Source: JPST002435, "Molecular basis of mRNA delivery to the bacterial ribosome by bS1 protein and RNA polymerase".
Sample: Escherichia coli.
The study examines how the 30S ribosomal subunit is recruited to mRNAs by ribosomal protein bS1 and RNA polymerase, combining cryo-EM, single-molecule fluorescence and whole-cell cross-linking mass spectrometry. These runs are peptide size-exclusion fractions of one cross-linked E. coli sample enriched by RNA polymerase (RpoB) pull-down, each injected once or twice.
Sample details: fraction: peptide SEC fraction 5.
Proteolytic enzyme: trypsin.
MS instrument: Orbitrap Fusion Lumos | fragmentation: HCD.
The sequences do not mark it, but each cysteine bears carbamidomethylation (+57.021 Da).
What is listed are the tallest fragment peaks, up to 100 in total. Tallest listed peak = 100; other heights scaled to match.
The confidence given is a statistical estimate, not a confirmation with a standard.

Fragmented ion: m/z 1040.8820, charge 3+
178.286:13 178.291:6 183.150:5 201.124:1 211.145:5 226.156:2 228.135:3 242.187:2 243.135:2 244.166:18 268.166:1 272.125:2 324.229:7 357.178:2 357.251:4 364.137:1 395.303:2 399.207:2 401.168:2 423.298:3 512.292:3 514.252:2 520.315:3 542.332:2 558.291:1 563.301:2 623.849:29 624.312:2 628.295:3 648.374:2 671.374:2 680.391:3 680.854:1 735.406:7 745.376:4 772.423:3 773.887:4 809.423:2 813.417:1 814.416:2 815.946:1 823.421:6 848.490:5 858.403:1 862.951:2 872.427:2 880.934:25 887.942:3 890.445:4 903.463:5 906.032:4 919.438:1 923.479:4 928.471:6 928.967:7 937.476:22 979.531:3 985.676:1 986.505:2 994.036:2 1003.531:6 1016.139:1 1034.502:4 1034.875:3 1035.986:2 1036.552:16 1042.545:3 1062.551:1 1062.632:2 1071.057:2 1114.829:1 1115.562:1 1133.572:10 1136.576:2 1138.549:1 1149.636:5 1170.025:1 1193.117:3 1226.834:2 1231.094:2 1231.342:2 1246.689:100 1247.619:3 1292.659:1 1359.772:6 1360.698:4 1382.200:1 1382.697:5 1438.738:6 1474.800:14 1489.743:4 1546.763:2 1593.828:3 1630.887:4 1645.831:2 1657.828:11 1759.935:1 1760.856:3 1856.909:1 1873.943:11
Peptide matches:
1. TDEGWLYLAVVIDLWSRAVIGWSMSPR: 0.60
Peaks accounted for:
m/z 814.42: y14-H2O²⁺
m/z 823.42: y14²⁺
m/z 872.43: y15-NH3²⁺
m/z 880.93: y15²⁺
m/z 928.47: y16-H2O²⁺
m/z 928.97: y16-NH3²⁺
m/z 937.48: y16²⁺
m/z 1036.55: y18²⁺
m/z 1247.62: b11
m/z 1360.70: b12
m/z 1645.83: y14
m/z 1760.86: y15
m/z 1856.91: y16-NH3
m/z 1873.94: y16